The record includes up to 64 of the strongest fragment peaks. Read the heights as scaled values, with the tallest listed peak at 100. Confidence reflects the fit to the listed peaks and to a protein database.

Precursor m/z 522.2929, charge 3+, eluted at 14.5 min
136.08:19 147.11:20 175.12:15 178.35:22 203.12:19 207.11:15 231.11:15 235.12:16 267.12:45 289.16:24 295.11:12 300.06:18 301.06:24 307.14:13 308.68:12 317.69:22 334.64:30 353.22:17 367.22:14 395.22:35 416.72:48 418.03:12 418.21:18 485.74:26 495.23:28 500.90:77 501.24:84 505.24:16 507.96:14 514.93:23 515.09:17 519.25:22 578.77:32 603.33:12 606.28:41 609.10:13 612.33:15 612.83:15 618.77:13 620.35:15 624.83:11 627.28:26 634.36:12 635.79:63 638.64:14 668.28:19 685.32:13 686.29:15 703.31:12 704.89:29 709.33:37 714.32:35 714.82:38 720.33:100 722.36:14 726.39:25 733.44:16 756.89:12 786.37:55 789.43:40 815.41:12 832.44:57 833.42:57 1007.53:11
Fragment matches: 832.44 is y_7, 416.72 is y_7++, 726.39 is y_13++, 317.69 is b_6++, 733.44 is b_7, 367.22 is b_7++, 815.41 is y_7-NH3, 624.83 is y_11-H2O++, 308.68 is b_6-H2O++
Candidate: IGKPHTVPC[Carbamidomethyl]KVTGK[Carbamyl] (very weak, 25%)

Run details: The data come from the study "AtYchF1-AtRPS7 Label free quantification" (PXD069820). The specimen is from Arabidopsis thaliana. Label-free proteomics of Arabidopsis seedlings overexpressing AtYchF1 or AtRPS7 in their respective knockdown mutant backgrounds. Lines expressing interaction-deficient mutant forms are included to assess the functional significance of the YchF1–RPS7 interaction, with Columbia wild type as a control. The sample: material: whole seedlings; time: 11 days old. The peptides result from digestion with trypsin. Data were collected with HCD fragmentation on Orbitrap Fusion Lumos.